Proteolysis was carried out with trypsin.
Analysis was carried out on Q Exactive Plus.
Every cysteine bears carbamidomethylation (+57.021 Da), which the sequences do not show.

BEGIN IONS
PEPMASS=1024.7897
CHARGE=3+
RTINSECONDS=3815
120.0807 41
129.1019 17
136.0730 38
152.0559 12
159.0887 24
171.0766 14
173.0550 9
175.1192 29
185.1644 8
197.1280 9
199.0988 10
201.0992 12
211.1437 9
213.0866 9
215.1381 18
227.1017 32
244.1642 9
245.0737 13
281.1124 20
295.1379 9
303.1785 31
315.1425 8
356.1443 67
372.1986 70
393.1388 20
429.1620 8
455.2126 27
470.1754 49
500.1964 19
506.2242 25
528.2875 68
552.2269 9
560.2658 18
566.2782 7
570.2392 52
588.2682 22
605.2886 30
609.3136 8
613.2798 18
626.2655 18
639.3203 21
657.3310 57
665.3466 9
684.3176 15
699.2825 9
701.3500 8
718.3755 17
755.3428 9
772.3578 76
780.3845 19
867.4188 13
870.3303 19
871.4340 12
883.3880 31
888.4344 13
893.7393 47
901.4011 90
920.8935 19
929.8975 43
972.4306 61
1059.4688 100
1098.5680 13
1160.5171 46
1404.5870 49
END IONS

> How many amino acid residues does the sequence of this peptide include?
The peptide has 27 residues.

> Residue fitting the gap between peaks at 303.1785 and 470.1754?
Subtraction gives 166.9969, which matches the residue mass of serine (S) with phosphorylation (166.9984).

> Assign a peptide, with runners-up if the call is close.
1. VLDNYLTSPLPEEVDETSAEDEGVS[+79.9663]QR (0.99)

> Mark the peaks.
136.0730: imm(Y)
175.1192: y1
185.1644: a2
197.1280: internal-LT-H2O
211.1437: internal-PL
215.1381: internal-LT
227.1017: internal-PE
303.1785: y2
356.1443: internal-PEE
372.1986: y3-H3PO4
393.1388: internal-DNY
455.2126: internal-PEEV
470.1754: y3
500.1964: y8++
506.2242: internal-LDNY
528.2875: y5-H3PO4
552.2269: y4-NH3
566.2782: internal-PLPEE
570.2392: internal-PEEVD
588.2682: b5-NH3
605.2886: b5
626.2655: y5
657.3310: y6-H3PO4
665.3466: internal-PLPEEV
699.2825: internal-PEEVDE
701.3500: b6-NH3
718.3755: b6
772.3578: y7-H3PO4
870.3303: y7
888.4344: b8-H2O
901.4011: y8-H3PO4
929.8975: y17-H3PO4++
972.4306: y9-H3PO4
1059.4688: y10-H3PO4
1098.5680: b10-H2O
1160.5171: y11-H3PO4
1404.5870: y13-H3PO4

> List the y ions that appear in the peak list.
y1, y2, y3, y5, y7 and y8.

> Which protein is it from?
Chloride intracellular channel protein 1 (CLIC1, O00299), residues 139 to 165.

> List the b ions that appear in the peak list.
b5 and b6.

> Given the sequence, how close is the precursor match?
Referenced to the computed m/z of 1024.7905, the error is -0.8 ppm.